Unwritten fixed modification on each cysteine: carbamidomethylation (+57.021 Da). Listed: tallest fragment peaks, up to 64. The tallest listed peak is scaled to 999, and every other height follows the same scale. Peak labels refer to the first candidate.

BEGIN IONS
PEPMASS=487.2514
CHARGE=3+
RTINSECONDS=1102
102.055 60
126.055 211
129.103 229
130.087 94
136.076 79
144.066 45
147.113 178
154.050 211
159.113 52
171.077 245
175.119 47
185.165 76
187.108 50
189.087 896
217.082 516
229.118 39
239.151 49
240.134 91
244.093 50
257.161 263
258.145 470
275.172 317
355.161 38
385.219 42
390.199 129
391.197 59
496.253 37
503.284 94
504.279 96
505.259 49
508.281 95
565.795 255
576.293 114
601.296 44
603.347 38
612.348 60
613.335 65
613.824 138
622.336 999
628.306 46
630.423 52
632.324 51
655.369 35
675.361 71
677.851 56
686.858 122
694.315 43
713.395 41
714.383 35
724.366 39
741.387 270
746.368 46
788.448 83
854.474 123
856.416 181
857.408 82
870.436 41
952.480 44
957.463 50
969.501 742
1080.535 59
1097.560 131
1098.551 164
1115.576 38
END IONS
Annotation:
y1 +K: 147.113
y2 +Q: 275.172
y3 +D: 390.199
y4 +L: 503.284
y5 +E: 632.324
y6 +N: 746.368
y8++ +RL: 508.281
y9++ +D: 565.795
y10++ +L: 622.336
y11++ +E: 686.858
b2 +SE: 217.082
b5 +LDR: 601.296
b6 +L: 714.383
b8 +NE: 957.463
y1-H2O: 129.103
y1-NH3: 130.087
y2-H2O: 257.161
y2-NH3: 258.145
y10-H2O++: 613.335
y10-NH3++: 613.824
y11-H2O++: 677.851
a2: 189.087
LD internal: 229.118
NE internal: 244.093
LDR internal: 385.219
imm. E: 102.055
Top candidate: SELDRLNELDQK - near certain
Modifications: none | Mass error: +0.6 ppm | Matched intensity: 58% | Bond coverage: 11 of 11 | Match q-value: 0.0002 | Source protein: DUF2897 domain-containing protein (VC_2154, Q9KQ50) | Protein positions: 44-55 | Neutral mass: 1458.732 Da | Residues whose order the peaks leave open: none

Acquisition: The sample was prepared from Vibrio cholerae O1 biovar El Tor str. N16961. Recorded for this sample: strain: N16961; material: membrane fraction; fraction: gel band 10. Cleavage enzyme: trypsin. Acquisition instrument: Orbitrap Fusion Lumos.